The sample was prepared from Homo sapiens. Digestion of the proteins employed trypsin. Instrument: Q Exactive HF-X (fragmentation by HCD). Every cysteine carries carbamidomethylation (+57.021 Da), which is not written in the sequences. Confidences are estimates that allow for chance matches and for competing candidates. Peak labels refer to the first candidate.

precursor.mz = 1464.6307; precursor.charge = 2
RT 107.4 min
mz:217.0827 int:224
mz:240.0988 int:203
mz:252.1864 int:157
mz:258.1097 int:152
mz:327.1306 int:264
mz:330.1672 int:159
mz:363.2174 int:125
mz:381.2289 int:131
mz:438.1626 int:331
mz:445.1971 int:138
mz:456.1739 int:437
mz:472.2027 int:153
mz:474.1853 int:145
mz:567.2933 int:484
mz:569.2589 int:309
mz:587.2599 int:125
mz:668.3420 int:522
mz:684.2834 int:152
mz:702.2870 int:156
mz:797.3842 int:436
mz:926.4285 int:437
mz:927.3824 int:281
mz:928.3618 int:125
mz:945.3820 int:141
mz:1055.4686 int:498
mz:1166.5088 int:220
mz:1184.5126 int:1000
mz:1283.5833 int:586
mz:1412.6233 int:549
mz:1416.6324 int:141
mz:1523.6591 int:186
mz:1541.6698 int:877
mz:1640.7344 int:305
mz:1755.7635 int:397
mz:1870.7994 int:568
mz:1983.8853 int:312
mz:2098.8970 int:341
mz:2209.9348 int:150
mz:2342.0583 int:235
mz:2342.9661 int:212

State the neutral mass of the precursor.
Neutral mass: 2927.247 Da; formula: (m/z − 1.00728) × 2.

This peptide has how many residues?
25 residues long.

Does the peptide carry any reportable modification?
Yes. To be listed: a SILAC label on K25.

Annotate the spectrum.
252.19 -> y2 | 381.23 -> y3 | 567.29 -> y5 | 668.34 -> y6 | 797.38 -> y7 | 926.43 -> y8 | 1055.47 -> y9 | 1184.51 -> y10 | 1283.58 -> y11 | 1412.62 -> y12 | 1541.67 -> y13 | 1640.73 -> y14 | 1755.76 -> y15 | 1870.80 -> y16 | 1983.89 -> y17 | 2098.90 -> y18 | 258.11 -> b2 | 474.19 -> b4 | 945.38 -> b8 | 363.22 -> y3-18 | 1166.51 -> y10-18 | 1523.66 -> y13-18 | 2209.93 -> y19-17 | 240.10 -> b2-18 | 327.13 -> b3-18 | 456.17 -> b4-18 | 569.26 -> b5-18 | 684.28 -> b6-18 | 928.36 -> b8-17 | 217.08 -> int SE | 330.17 -> int SEL | 445.20 -> int SELD | 472.20 -> int LDQD

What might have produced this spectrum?
  EQSELDQDLDDVEEVEEEETGEETK[Label:2H(4)], confident, 99%

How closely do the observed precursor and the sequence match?
Taking 1464.6249 as the calculated m/z, the error equals +3.9 ppm.